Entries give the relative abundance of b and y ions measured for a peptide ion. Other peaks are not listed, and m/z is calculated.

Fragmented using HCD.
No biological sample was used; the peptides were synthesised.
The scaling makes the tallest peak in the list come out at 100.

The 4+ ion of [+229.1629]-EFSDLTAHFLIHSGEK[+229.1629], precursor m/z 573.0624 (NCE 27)
- 325.1895  14 = y4(2+)
- 376.2757  51 = y1
- 393.7190  17 = y5(2+)
- 432.9136  23 = y9(3+)
- 456.5926  10 = y10(3+)
- 490.2752  18 = y11(3+)
- 505.3183  20 = y2
- 506.8031  8 = y7(2+)
- 527.9698  55 = y12(3+)
- 547.6260  69 = b12(3+)
- 562.3398  42 = y3
- 565.7876  44 = b8(2+)
- 576.6367  30 = b13(3+)
- 580.3373  49 = y8(2+)
- 595.6438  10 = b14(3+)
- 638.6580  12 = b15(3+)
- 639.3218  19 = b9(2+)
- 648.8668  46 = y9(2+)
- 649.3718  100 = y4
- 684.3853  30 = y10(2+)
- 695.8638  43 = b10(2+)
- 708.3402  64 = b4
- 734.9091  18 = y11(2+)
- 752.4059  62 = b11(2+)
- 820.9354  17 = b12(2+)
- 821.4243  36 = b5
- 993.5090  14 = b7

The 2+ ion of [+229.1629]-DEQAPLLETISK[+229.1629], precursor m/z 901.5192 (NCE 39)
- 345.1971  44 = b1
- 376.2757  31 = y1
- 463.3078  57 = y2
- 474.2397  52 = b2
- 576.3918  20 = y3
- 602.2983  100 = b3
- 673.3354  83 = b4
- 677.4395  34 = y4
- 770.3882  10 = b5
- 806.4821  22 = y5
- 883.4723  27 = b6
- 919.5662  15 = y6
- 996.5563  13 = b7
- 1032.6503  4 = y7
- 1125.5989  12 = b8
- 1129.7030  43 = y8
- 1200.7401  10 = y9
- 1226.6466  7 = b9
- 1328.7987  3 = y10
- 1339.7307  3 = b10
- 1426.7627  2 = b11
- 1457.8413  3 = y11

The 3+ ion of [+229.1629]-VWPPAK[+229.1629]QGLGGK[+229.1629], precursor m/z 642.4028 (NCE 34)
- 329.2386  48 = b1
- 376.2757  5 = y1
- 433.2972  2 = y2
- 490.3187  11 = y3
- 515.3179  36 = b2
- 569.3629  6 = b6(2+)
- 573.3740  5 = y7(2+)
- 603.4027  3 = y4
- 608.8925  2 = y8(2+)
- 612.3707  2 = b3
- 633.3922  9 = b7(2+)
- 657.4189  21 = y9(2+)
- 660.4242  10 = y5
- 661.9029  5 = b8(2+)
- 705.9453  100 = y10(2+)
- 718.4449  4 = b9(2+)
- 746.9557  1 = b10(2+)
- 775.4664  1 = b11(2+)
- 788.4828  5 = y6
- 798.9849  32 = y11(2+)
- 1313.8306  2 = y9
- 1410.8833  1 = y10

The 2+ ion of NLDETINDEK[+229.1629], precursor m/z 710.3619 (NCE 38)
- 228.1343  65 = b2
- 343.1612  24 = b3
- 376.2757  85 = y1
- 472.2038  6 = b4
- 505.3183  83 = y2
- 573.2515  4 = b5
- 620.3453  44 = y3
- 734.3882  100 = y4
- 847.4723  36 = y5
- 948.5200  26 = y6
- 1077.5625  10 = y7
- 1192.5895  17 = y8

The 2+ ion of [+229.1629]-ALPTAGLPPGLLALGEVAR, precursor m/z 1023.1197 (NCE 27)
- 175.1190  4 = y1
- 301.2073  20 = b1
- 345.2245  4 = y3
- 414.2914  100 = b2
- 511.3441  1 = b3
- 531.2885  2 = y5
- 596.8561  6 = y12(2+)
- 612.3918  5 = b4
- 644.3726  2 = y6
- 683.4290  12 = b5
- 715.4097  1 = y7
- 740.4504  7 = b6
- 816.4776  6 = y17(2+)
- 853.5345  48 = b7
- 873.0197  5 = y18(2+)
- 950.5872  1 = b8
- 1095.6521  2 = y11
- 1192.7048  24 = y12
- 1305.7889  1 = y13
- 1362.8103  2 = y14